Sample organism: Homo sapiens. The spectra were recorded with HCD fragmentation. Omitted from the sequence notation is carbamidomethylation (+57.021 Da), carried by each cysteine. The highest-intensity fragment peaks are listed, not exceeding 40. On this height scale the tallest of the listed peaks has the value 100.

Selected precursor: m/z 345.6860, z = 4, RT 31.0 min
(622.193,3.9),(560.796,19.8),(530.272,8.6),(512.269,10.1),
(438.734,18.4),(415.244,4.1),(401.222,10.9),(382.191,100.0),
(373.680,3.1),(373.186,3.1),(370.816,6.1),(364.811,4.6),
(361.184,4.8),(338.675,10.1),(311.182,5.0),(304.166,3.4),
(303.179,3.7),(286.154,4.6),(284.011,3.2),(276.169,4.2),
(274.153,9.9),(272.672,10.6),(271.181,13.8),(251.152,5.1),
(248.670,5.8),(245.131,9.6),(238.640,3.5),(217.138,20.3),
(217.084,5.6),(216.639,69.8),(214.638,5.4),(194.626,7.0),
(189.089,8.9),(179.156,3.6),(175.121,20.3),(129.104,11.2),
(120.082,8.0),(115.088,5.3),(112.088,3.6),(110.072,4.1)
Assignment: MKPFLSEDTRR (0.99)
PTMs: none; Share of listed intensity explained: 72%; Backbone bonds with an ion: 8 of 10; Protein: SEC14-like protein 3 (SEC14L3, Q9UDX4); Residues: 205-215; Taxon: Homo sapiens
Fragment annotation:
112.088	Imm-R-17
120.082	Imm-F
175.121	y1
189.089	int SE-28
216.639	y3(2+)
217.084	int SE
217.138	y3(2+)+i
245.131	int PF
274.153	y4(2+)
338.675	y5(2+)
373.186	y6-18(2+)
373.680	y6-17(2+)
382.191	y6(2+)
415.244	y3-17
438.734	y7(2+)
512.269	y8(2+)
530.272	y4-17
560.796	y9(2+)